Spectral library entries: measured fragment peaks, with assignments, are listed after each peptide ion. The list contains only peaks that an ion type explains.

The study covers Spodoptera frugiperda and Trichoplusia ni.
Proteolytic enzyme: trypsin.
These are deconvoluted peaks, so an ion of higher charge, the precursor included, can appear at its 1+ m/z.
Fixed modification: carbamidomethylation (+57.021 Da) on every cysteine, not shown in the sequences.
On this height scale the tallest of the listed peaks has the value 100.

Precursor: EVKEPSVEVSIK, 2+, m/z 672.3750
129.102	43	y1-H2O
147.113	9	y1
201.124	18	a2
228.171	3	int VK
240.134	5	int KE-H2O
258.146	3	int KE
339.202	3	b3-H2O
347.230	10	y3
357.217	3	b3
413.203	3	int EPSV
446.297	4	y4
468.249	23	b4-H2O
486.257	12	b4
512.273	3	int PSVEV
599.309	3	int PSVEVS
663.373	10	precursor-H2O++
663.866	13	precursor-NH3++
751.396	3	b7-H2O
858.493	100	y8
987.532	12	y9
988.543	12	y9 isotope
1115.644	17	y10
ID confidence: very strong, 99%